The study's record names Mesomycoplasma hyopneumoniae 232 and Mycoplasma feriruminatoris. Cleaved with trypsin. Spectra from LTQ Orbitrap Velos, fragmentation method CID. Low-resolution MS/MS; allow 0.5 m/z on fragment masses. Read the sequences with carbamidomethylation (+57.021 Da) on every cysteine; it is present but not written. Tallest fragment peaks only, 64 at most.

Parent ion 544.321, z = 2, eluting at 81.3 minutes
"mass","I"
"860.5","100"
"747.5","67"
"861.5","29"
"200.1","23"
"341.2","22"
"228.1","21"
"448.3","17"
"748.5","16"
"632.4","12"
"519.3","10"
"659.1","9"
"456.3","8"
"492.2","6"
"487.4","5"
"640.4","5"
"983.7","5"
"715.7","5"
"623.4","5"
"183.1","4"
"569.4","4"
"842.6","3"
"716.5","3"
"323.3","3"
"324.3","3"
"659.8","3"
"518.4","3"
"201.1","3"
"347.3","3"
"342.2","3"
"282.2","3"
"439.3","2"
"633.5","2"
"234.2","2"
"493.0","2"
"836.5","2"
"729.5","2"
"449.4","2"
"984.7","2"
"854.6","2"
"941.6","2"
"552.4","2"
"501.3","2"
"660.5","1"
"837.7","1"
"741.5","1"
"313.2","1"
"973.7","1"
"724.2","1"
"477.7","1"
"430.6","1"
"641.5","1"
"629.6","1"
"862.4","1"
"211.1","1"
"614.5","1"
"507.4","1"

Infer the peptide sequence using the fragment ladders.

Since the precursor at m/z 544.321 has charge 2+, its neutral mass is 1086.627 Da.

The y ladder begins at 19.018 (water plus a proton) and is read from the C-terminus:
y2 234.2: +215.2 = tentatively K/Q + S, or N + T, order unknown
y3 347.3: +113.1 = L/I
y4 448.3: +101.0 = T
y5 519.3: +71.0 = A
y6 632.4: +113.1 = L/I
y7 747.5: +115.1 = D
y8 860.5: +113.0 = L/I
What remains between the final y ion and the whole peptide (MH+)? 227.1 = tentatively A + R, or K/Q + V, or L/I + N, order unknown

b ions in order from the N-terminus, measured from a proton (1.007):
b2 228.1: +227.1 = tentatively A + R, or K/Q + V, or L/I + N, order unknown
b3 341.2: +113.1 = L/I
b4 456.3: +115.1 = D
b5 569.4: +113.1 = L/I
b6 640.4: +71.0 = A
b7 741.5: +101.1 = T
From the final b ion to the full peptide (MH+, water subtracted): 328.1 = a gap (residues unknown)

These singly charged ions give only part of the sequence: <227.1>LDLATL<215.2>. Read L as L or I.

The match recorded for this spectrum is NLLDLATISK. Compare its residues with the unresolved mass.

The gap of 227.1 is NL, calculated 227.127.
The gap of 215.2 is SK, calculated 215.127.
The peptide's calculated mass is 1086.628 Da.

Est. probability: 0.99
Peak assignments: 200.1 (a2); 228.1 (b2); 234.2 (y2); 323.3 (b3-18); 341.2 (b3); 347.3 (y3); 439.3 (b4-17); 448.3 (y4); 449.4 (y4 M+1); 456.3 (b4); 487.4 (y9^2+); 519.3 (y5); 569.4 (b5); 623.4 (b6-17); 632.4 (y6); 633.5 (y6 M+1); 640.4 (b6); 641.5 (b6 M+1); 729.5 (y7-18); 741.5 (b7); 747.5 (y7); 748.5 (y7 M+1); 836.5 (b8-18); 842.6 (y8-18); 860.5 (y8); 861.5 (y8 M+1)